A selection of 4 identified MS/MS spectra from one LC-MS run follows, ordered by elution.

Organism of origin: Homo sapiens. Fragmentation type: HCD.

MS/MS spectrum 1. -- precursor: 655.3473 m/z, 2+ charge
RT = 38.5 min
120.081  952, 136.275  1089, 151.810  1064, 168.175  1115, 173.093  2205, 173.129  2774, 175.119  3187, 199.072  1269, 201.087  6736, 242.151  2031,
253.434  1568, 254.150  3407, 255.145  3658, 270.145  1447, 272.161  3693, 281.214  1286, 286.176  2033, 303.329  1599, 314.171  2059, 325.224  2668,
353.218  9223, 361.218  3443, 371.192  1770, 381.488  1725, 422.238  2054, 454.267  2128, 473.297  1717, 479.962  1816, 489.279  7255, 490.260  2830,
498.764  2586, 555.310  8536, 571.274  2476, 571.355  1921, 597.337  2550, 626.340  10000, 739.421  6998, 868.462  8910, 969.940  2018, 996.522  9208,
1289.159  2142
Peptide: AEIQELHQSVR
ID confidence: very strong, 99%
Error: +1.1 ppm
From protein: Coiled-coil domain-containing protein 22 (CCDC22, O60826)
Taxon: Homo sapiens
Order not shown by the fragments: A1-E2, S9-V10
Peak labels: 626.340 y5, 996.522 y8, 868.462 y7, 555.310 y9(2+), 489.279 y4, 739.421 y6, 201.087 b2, 361.218 y3, 175.119 y1, 498.764 y8(2+), 571.274 b5, 173.093 a2, 314.171 b3, 286.176 a3, 242.151 int IQ, 371.192 int EIQ

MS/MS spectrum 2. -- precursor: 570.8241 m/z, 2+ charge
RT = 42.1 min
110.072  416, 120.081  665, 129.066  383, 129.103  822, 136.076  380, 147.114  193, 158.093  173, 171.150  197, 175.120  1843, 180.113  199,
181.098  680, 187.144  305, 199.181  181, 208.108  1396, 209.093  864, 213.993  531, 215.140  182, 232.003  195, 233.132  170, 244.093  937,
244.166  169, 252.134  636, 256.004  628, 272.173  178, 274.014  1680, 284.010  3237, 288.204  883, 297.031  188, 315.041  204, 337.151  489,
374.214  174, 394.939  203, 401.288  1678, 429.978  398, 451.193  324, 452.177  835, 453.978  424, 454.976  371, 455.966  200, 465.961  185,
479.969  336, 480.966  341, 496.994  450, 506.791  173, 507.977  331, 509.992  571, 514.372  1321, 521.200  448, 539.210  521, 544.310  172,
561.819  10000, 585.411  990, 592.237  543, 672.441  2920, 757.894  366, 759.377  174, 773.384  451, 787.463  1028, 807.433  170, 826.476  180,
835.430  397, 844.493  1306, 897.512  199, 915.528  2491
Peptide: QPAGDSAILLR
ID confidence: very strong, 99%
Error: +3.3 ppm
From protein: Coiled-coil domain-containing protein 22 (CCDC22, O60826)
Taxon: Homo sapiens
Order not shown by the fragments: none
Peak labels: 561.819 precursor-H2O(2+), 672.441 y6, 915.528 y9, 175.120 y1, 401.288 y3, 208.108 b2-H2O, 514.372 y4, 844.493 y8, 787.463 y7, 585.411 y5, 244.093 int AGD, 288.204 y2, 209.093 b2-NH3, 452.177 b5-NH3, 539.210 b6-NH3, 337.151 b4-NH3, 835.430 b9-H2O, 129.066 int AG, 451.193 b5-H2O, 897.512 y9-H2O, 826.476 y8-H2O, 506.791 y10(2+), 158.093 y1-NH3

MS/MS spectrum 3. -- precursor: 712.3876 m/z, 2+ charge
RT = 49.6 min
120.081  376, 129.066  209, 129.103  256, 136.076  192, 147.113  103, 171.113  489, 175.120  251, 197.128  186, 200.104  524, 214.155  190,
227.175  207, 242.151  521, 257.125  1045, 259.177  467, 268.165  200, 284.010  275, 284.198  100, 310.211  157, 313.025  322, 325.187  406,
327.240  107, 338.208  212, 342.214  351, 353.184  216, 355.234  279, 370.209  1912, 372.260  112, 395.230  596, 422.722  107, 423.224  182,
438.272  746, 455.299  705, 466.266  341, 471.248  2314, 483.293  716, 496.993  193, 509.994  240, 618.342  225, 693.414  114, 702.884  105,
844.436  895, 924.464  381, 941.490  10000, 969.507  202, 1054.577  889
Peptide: LGAQLPPEVAAMAR
ID confidence: strong, 90%
Error: -3.3 ppm
From protein: COMM domain-containing protein 5 (COMMD5, Q9GZQ3)
Taxon: Homo sapiens
Order not shown by the fragments: L1-G2, P7-E8, V9-A13
Peak labels: 941.490 y9, 471.248 y9(2+), 370.209 b4, 257.125 int GAQ, 844.436 y8, 1054.577 y10, 483.293 b5, 455.299 a5, 200.104 int AQ, 242.151 b3, 171.113 b2, 924.464 y9-NH3, 342.214 a4, 466.266 b5-NH3, 175.120 y1, 618.342 y6, 353.184 b4-NH3, 129.066 int GA, 214.155 a3, 423.224 int PPEV, 422.722 y8(2+)

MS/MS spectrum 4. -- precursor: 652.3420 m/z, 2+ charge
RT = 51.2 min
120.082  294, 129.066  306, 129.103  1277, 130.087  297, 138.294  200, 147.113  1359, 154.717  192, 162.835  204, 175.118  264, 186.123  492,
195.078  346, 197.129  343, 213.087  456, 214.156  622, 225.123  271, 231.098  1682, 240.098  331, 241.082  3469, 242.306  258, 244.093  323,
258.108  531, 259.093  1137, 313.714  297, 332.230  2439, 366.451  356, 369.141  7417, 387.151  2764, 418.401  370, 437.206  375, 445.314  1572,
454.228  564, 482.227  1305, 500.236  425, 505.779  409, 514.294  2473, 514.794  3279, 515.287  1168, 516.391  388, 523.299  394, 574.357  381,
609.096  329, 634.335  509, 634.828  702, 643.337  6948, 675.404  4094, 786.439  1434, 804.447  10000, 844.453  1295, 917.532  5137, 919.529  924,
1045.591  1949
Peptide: EEQIETELGKK
ID confidence: very strong, 99%
Error: +2.1 ppm
From protein: Coiled-coil domain-containing protein 22 (CCDC22, O60826)
Taxon: Homo sapiens
Order not shown by the fragments: G9-K10
Peak labels: 804.447 y7, 369.141 b3-H2O, 643.337 precursor-H2O(2+), 917.532 y8, 675.404 y6, 241.082 b2-H2O, 387.151 b3, 514.294 y9-H2O(2+), 332.230 y3, 1045.591 y9, 231.098 a2, 445.314 y4, 786.439 y7-H2O, 147.113 y1, 482.227 b4-H2O, 129.103 y1-H2O, 259.093 b2, 258.108 int EQ, 186.123 int GK, 500.236 b4, 523.299 y9(2+), 574.357 y5, 240.098 int EQ-H2O, 130.087 y1-NH3